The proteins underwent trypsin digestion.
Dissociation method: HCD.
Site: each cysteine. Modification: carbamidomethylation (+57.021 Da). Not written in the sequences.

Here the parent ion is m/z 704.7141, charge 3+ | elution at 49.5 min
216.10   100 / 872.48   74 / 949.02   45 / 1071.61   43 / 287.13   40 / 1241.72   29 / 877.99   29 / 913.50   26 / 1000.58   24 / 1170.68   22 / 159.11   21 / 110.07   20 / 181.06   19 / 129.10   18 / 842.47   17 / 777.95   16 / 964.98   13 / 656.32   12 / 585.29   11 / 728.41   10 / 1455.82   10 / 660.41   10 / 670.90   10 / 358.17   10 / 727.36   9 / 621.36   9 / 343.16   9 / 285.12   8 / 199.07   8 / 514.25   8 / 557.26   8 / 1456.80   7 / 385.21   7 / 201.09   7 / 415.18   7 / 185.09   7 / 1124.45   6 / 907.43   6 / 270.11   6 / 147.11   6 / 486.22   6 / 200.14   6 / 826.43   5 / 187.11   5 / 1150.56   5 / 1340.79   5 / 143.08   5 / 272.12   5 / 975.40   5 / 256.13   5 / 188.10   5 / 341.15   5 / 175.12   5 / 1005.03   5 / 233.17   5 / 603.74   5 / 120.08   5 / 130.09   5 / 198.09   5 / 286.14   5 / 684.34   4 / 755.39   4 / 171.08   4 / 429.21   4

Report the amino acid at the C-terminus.
Arginine, R.

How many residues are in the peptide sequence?
The peptide has 21 residues.

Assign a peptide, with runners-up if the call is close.
SQAAAEVDVAVAKPDLTSALR
Probability: 99%

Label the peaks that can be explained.
175.12 y1 | 660.41 y6 | 872.48 y8 | 1000.58 y9 | 1071.61 y10 | 1170.68 y11 | 1241.72 y12 | 621.36 y12^2 | 1340.79 y13 | 670.90 y13^2 | 1455.82 y14 | 728.41 y14^2 | 777.95 y15^2 | 842.47 y16^2 | 877.99 y17^2 | 913.50 y18^2 | 949.02 y19^2 | 216.10 b2 | 287.13 b3 | 358.17 b4 | 429.21 b5 | 198.09 b2-18 | 199.07 b2-17 | 270.11 b3-17 | 341.15 b4-17 | 188.10 a2 | 143.08 AA internal | 200.14 AK internal | 201.09 AE internal | 272.12 AAE internal | 286.14 DVA internal | 343.16 AAAE internal | 385.21 VDVA internal | 514.25 PDLTS internal | 585.29 PDLTSA internal

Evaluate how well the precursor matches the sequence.
The expected m/z is 704.7147, making the error -0.8 ppm.